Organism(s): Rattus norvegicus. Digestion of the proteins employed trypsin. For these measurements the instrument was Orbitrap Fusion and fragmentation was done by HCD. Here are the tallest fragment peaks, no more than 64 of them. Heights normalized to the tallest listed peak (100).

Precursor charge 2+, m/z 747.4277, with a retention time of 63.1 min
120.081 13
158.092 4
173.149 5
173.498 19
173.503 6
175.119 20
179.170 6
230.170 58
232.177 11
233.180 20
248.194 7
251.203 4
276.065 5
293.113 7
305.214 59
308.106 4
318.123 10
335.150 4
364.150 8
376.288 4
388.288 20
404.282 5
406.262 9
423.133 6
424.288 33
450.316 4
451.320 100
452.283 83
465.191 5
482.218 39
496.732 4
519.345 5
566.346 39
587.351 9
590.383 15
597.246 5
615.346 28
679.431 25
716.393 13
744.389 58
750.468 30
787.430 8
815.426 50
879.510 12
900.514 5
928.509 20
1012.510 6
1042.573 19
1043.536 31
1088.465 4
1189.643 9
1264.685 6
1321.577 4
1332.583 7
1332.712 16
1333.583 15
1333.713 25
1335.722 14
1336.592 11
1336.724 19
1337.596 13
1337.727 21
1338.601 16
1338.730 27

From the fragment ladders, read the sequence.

The neutral mass calculated from the precursor m/z 747.4277 and charge 2+ is 1492.841 Da.

The y-ion series, read from the C-terminus, with a start of 19.018 (water plus a proton):
y1 451.320: +432.302 = K(+304.21)
y2 566.346: +115.026 = D
y3 679.431: +113.085 = L/I
y4 750.468: +71.037 = A
y5 879.510: +129.042 = E
y6 1042.573: +163.063 = Y
From the last y ion up to MH+: 451.28 = F with the terminal +304.21

The b-ion series, read from the N-terminus, with a start of 1.007 (one proton):
b1 452.283: +451.276 = F with the terminal +304.21
b2 615.346: +163.063 = Y
b3 744.389: +129.043 = E
b4 815.426: +71.037 = A
b5 928.509: +113.083 = L/I
b6 1043.536: +115.027 = D
(MH+ - H2O) less the final b ion: 432.30 = K(+304.21)

The peptide comes out as [TMTpro]-FYEALDK[TMTpro], calculated mass 1492.842 Da. The mass differences alone cannot distinguish L from I.

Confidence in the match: secure
Ions assigned:
mz,ion
120.081,imm(F)
293.113,int YE
305.214,cleaved tag
364.150,int YEA
424.288,a(1)
451.320,y(1)
452.283,b(1)
566.346,y(2)
587.351,a(2)
615.346,b(2)
679.431,y(3)
716.393,a(3)
744.389,b(3)
750.468,y(4)
787.430,a(4)
815.426,b(4)
879.510,y(5)
900.514,a(5)
928.509,b(5)
1042.573,y(6)
1043.536,b(6)